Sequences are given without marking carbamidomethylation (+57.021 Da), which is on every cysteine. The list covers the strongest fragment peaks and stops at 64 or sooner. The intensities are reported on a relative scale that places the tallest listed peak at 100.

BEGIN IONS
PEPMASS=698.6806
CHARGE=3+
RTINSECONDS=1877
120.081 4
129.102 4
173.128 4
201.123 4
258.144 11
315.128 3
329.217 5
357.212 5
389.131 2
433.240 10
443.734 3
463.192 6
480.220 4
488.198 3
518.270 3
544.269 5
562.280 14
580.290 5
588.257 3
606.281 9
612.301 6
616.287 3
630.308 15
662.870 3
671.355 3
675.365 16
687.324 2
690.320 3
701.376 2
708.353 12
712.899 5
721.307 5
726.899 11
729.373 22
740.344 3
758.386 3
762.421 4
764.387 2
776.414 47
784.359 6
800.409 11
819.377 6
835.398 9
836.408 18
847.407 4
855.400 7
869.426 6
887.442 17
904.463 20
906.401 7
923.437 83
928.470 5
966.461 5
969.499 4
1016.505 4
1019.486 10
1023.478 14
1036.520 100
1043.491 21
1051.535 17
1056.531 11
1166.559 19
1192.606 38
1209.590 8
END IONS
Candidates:
1. LKDASDVAQDFQTLESAQK (99%)
PTMs: none
Molecular formula: C89H144N24O34
Theoretical neutral mass: 2093.0277 Da
Error: -3.7 ppm
Intensity explained: 40%
Bond coverage: 12 of 18
Protein match: Nop domain-containing protein (PPAR00522_LOCUS10683, A0A7S0YG14)
Residues: 21-39
Observed mass: 2093.020 Da
Order taken from the database: L1-D3, A4-S5, S16-K19
Assignments:
| m/z | ion |
|---|---|
| 433.24 | y4 |
| 562.28 | y5 +E |
| 675.37 | y6 +L |
| 776.41 | y7 +T |
| 904.46 | y8 +Q |
| 1051.54 | y9 +F |
| 1166.56 | y10 +D |
| 869.43 | y16²⁺ |
| 357.21 | b3 +LKD |
| 258.14 | b5²⁺ +AS |
| 630.31 | b6 +D |
| 729.37 | b7 +V |
| 800.41 | b8 +A |
| 928.47 | b9 +Q |
| 1043.49 | b10 +D |
| 129.10 | y1-H2O |
| 544.27 | y5-H2O |
| 887.44 | y8-NH3 |
| 443.73 | y8-H2O²⁺ |
| 612.30 | b6-H2O |
| 329.22 | a3 |
| 701.38 | a7 |
| 315.13 | AQD internal |
| 389.13 | DASD internal |
| 120.08 | Imm-F |

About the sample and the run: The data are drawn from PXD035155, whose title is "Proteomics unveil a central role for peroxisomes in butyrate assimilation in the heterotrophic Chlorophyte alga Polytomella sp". Sample origin: Polytomella sp. SAG 198.80. The sample: strain: SAG 198.80; material: cells; medium: HBP medium with butyrate (1 gC/L); time: exponential growth phase. Digestion protease: trypsin. The spectra were recorded on Q Exactive HF.